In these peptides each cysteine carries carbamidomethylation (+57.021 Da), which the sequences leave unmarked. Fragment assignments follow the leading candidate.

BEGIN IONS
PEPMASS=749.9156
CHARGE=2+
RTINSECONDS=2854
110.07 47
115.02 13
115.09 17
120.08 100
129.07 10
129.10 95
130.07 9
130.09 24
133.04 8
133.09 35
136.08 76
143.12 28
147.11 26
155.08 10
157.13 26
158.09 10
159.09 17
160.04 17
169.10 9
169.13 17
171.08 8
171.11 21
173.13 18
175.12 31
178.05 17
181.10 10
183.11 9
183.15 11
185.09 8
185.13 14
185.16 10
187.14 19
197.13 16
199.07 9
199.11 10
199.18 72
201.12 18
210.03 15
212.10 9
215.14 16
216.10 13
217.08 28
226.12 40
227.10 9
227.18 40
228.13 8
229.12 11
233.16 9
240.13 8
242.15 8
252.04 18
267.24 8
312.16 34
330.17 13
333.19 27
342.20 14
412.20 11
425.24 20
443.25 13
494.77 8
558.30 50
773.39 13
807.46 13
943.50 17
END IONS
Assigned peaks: y1-18 = 129.10, y1-17 = 130.09, y1 = 147.11, Imm-W = 159.09, a2 = 199.18, b2 = 227.18, internal LDT-18 = 312.16, internal LDT = 330.17, y2 = 333.19, b3 = 342.20, internal PQW = 412.20, b4-18 = 425.24, b4 = 443.25, y4 = 558.30, y6 = 773.39, y8 = 943.50
Candidate peptides:
#1 LLDTIGISQPQWK (99%)
Modified residues: none
Molecular formula: C69H111N17O20
Mass error: -1.7 ppm
Intensity explained: 36%
Order not shown by the fragments: G6-I7, S8-Q9, P10-Q11

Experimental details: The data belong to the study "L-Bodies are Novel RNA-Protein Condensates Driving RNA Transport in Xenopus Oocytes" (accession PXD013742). The biological material was derived from Xenopus laevis. Formaldehyde cross-linked oocyte lysate, Sephacryl S400 size-exclusion, immunoprecipitation of void fractions, tryptic digestion, C18 Sep-Pak desalting; 90 min reversed-phase C18 gradient on Agilent 1200 HPLC with Q Exactive Plus. Conditions of this sample: material: oocyte lysate, cross-linked, size-exclusion void-volume fractions; time: stage II oocyte. Cleaved with trypsin.